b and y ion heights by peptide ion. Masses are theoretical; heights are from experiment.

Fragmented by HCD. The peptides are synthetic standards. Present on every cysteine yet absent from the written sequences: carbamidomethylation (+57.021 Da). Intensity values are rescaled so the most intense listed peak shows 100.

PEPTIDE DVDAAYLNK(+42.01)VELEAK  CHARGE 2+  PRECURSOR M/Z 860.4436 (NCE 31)
- 147.113 | 12 [y1]
- 215.103 | 59 [b2]
- 218.150 | 33 [y2]
- 330.130 | 100 [b3]
- 347.193 | 18 [y3]
- 401.167 | 66 [b4]
- 460.277 | 30 [y4]
- 472.204 | 53 [b5]
- 486.772 | 1 [y8++]
- 543.314 | 3 [y9++]
- 589.319 | 49 [y5]
- 624.845 | 4 [y10++]
- 635.267 | 18 [b6]
- 660.364 | 7 [y11++]
- 688.388 | 40 [y6]
- 748.351 | 7 [b7]
- 858.493 | 26 [y7]
- 862.394 | 1 [b8]
- 972.536 | 88 [y8]
- 1032.500 | 9 [b9]
- 1085.620 | 84 [y9]
- 1248.683 | 85 [y10]
- 1319.721 | 40 [y11]
- 1390.758 | 8 [y12]
- 1505.785 | 11 [y13]

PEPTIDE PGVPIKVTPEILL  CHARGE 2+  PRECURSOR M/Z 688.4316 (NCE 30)
- 132.102 | 8 [y1]
- 155.081 | 89 [b2]
- 245.186 | 82 [y2]
- 254.150 | 95 [b3]
- 351.203 | 6 [b4]
- 358.270 | 2 [y3]
- 445.279 | 3 [b9++]
- 464.287 | 17 [b5]
- 487.313 | 2 [y4]
- 509.800 | 58 [b10++]
- 566.342 | 63 [b11++]
- 584.365 | 15 [y5]
- 592.382 | 11 [b6]
- 622.884 | 9 [b12++]
- 685.413 | 6 [y6]
- 691.450 | 14 [b7]
- 792.498 | 32 [b8]
- 912.576 | 2 [y8]
- 1018.593 | 86 [b10]
- 1122.713 | 43 [y10]
- 1131.677 | 100 [b11]
- 1244.761 | 7 [b12]

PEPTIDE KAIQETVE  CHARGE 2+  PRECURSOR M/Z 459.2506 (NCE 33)
- 148.060 | 100 [y1]
- 200.139 | 4 [b2]
- 247.129 | 17 [y2]
- 285.666 | 1 [b5++]
- 313.223 | 15 [b3]
- 336.190 | 3 [b6++]
- 385.724 | 3 [b7++]
- 441.282 | 12 [b4]
- 570.325 | 20 [b5]
- 671.372 | 30 [b6]
- 770.441 | 8 [b7]

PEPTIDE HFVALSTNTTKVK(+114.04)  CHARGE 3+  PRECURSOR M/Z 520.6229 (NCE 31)
- 261.156 | 32 [y1]
- 284.666 | 3 [b5++]
- 285.135 | 48 [b2]
- 328.182 | 5 [b6++]
- 345.711 | 4 [y5++]
- 360.224 | 29 [y2]
- 384.203 | 25 [b3]
- 455.240 | 100 [b4]
- 486.251 | 9 [b9++]
- 488.319 | 26 [y3]
- 568.324 | 87 [b5]
- 589.367 | 62 [y4]
- 650.356 | 7 [b12++]
- 655.356 | 37 [b6]
- 690.414 | 58 [y5]
- 756.404 | 12 [b7]
- 804.457 | 39 [y6]
- 870.447 | 11 [b8]
- 905.505 | 7 [y7]
- 992.537 | 4 [y8]

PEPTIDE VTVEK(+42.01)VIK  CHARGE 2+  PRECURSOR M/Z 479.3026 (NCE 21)
- 147.113 | 11 [y1]
- 201.123 | 56 [b2]
- 260.197 | 7 [y2]
- 359.265 | 4 [y3]
- 379.245 | 31 [y6++]
- 429.234 | 3 [b4]
- 429.768 | 20 [y7++]
- 529.371 | 12 [y4]
- 599.340 | 3 [b5]
- 658.413 | 41 [y5]
- 698.408 | 5 [b6]
- 757.482 | 100 [y6]
- 811.492 | 5 [b7]
- 858.529 | 28 [y7]

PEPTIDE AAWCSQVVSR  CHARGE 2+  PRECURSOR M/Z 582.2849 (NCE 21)
- 143.081 | 4 [b2]
- 175.119 | 3 [y1]
- 262.151 | 14 [y2]
- 329.161 | 13 [b3]
- 361.219 | 11 [y3]
- 418.208 | 2 [y7++]
- 460.288 | 7 [y4]
- 489.191 | 9 [b4]
- 511.248 | 100 [y8++]
- 546.766 | 7 [y9++]
- 576.224 | 2 [b5]
- 588.346 | 7 [y5]
- 675.378 | 30 [y6]
- 704.282 | 3 [b6]
- 803.350 | 6 [b7]
- 835.409 | 34 [y7]
- 902.419 | 6 [b8]
- 1021.488 | 8 [y8]

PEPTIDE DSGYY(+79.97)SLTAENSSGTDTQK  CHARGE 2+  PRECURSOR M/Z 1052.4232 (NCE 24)
- 376.219 | 9 [y3]
- 491.246 | 9 [y4]
- 592.294 | 9 [y5]
- 649.315 | 21 [y6]
- 666.181 | 35 [b5]
- 736.347 | 19 [y7]
- 753.213 | 11 [b6]
- 823.379 | 23 [y8]
- 841.351 | 7 [y15++]
- 866.297 | 30 [b7]
- 922.883 | 9 [y16++]
- 937.422 | 52 [y9]
- 951.394 | 17 [y17++]
- 967.344 | 28 [b8]
- 1038.382 | 9 [b9]
- 1066.465 | 74 [y10]
- 1137.502 | 83 [y11]
- 1167.424 | 10 [b10]
- 1238.550 | 100 [y12]
- 1351.634 | 12 [y13]
- 1438.666 | 37 [y14]